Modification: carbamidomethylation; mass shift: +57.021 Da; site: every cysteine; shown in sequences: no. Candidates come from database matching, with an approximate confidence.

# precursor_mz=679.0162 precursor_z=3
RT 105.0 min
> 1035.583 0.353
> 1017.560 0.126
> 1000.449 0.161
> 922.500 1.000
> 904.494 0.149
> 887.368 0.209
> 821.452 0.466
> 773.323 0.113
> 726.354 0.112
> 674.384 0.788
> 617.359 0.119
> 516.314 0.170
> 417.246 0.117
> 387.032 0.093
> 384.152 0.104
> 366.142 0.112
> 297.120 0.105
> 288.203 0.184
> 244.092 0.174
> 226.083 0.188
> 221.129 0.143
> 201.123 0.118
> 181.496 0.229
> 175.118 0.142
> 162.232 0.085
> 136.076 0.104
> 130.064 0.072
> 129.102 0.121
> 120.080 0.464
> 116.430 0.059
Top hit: ENASLEENLLTFGTVELR, probability 99%
Mods: none; Chemical formula: C88H143N23O32; Theoretical neutral mass: 2034.0269 Da; Precursor error: -0.1 ppm; Intensity explained: 82%; Protein: Uncharacterized protein (TGME49_230940, S8F2W9); Position in protein: 574-591; Species: Toxoplasma gondii; Measured neutral mass: 2034.027 Da
Fragment assignments: 120.080 immonium F, 175.118 y_1, 201.123 internal SL, 226.083 b_2-H2O, 244.092 b_2, 288.203 y_2, 297.120 b_3-H2O, 384.152 b_4-H2O, 417.246 y_3, 516.314 y_4, 617.359 y_5, 674.384 y_6, 773.323 b_7, 821.452 y_7, 887.368 b_8, 904.494 y_8-H2O, 922.500 y_8, 1000.449 b_9, 1017.560 y_9-H2O, 1035.583 y_9

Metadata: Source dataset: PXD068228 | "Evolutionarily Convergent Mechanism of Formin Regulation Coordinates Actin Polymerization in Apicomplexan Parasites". Sample source (organism): Toxoplasma gondii ME49. The sample: strain: ME49; extract: in-gel tryptic digest. Digest: trypsin. Data acquired on Orbitrap Eclipse.